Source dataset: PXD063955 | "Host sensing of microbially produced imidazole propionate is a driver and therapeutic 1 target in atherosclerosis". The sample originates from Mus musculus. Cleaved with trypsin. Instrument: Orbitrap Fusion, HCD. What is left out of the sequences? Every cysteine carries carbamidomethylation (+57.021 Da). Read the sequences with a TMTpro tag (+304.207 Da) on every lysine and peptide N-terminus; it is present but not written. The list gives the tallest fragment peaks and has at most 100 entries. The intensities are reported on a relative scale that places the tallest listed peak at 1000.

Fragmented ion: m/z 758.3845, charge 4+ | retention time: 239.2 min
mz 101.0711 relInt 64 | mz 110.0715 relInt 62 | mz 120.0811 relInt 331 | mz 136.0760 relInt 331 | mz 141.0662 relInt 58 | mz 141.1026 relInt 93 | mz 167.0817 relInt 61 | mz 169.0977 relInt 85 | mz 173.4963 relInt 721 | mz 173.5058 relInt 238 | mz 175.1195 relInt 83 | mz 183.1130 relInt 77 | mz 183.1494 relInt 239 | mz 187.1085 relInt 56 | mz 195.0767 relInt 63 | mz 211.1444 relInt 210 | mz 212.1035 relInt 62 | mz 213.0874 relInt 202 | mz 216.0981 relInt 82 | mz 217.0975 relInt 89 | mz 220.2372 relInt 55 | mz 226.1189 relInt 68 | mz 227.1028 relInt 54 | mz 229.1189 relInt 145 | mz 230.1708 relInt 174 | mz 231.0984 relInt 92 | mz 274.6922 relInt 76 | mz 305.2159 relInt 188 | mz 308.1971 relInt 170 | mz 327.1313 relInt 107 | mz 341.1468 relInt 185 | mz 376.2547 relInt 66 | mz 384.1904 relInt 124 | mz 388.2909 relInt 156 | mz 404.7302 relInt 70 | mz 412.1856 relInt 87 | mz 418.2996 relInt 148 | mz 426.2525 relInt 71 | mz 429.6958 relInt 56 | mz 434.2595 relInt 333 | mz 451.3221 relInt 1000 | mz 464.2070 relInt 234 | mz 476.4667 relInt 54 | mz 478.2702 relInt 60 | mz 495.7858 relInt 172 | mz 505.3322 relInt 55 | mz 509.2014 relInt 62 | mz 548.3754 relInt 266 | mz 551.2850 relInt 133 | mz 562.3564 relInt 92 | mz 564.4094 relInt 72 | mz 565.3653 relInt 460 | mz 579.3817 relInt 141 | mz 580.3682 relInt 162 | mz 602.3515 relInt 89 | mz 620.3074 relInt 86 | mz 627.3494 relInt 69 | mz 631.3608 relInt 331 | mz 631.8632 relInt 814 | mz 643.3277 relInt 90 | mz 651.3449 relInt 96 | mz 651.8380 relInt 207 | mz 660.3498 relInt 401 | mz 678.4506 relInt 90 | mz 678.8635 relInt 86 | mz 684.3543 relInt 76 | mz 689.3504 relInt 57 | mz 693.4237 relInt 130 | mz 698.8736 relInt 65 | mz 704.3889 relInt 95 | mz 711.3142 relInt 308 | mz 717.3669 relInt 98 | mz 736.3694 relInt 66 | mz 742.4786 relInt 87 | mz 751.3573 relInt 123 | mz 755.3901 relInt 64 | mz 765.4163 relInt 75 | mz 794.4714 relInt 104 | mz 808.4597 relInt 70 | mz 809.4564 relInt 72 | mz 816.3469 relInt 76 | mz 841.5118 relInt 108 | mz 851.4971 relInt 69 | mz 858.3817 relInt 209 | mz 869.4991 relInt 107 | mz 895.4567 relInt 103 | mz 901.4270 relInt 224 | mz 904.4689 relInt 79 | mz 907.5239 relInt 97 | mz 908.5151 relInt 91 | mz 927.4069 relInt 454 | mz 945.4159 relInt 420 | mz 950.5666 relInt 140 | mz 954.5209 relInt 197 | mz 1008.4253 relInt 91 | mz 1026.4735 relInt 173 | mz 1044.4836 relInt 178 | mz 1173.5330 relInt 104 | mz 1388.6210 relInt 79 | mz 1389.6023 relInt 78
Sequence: MDCFSVETNLPLPAGDANTNQK - high, 99%
Modified residues: only the fixed ones
Calculated monoisotopic mass: 3029.5084 Da
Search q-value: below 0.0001
Organism: Mus musculus
Observed mass: 3029.509 Da
Fragment annotation:
m/z 101.0711: Imm-Q
m/z 120.0811: Imm-F
m/z 226.1189: internal PAG
m/z 305.2159: cleaved tag
m/z 308.1971: internal PLP
m/z 341.1468: internal PAGD
m/z 412.1856: internal PAGDA
m/z 451.3221: y1
m/z 551.2850: b2
m/z 562.3564: y2-NH3
m/z 579.3817: y2
m/z 651.3449: y10-H2O^2+
m/z 651.8380: y10-NH3^2+
m/z 660.3498: y10^2+
m/z 693.4237: y3
m/z 711.3142: b3
m/z 765.4163: y12^2+
m/z 794.4714: y4
m/z 858.3817: b4
m/z 908.5151: y5
m/z 927.4069: b5-H2O
m/z 945.4159: b5
m/z 1026.4735: b6-H2O
m/z 1044.4836: b6
m/z 1173.5330: b7
m/z 1388.6210: b9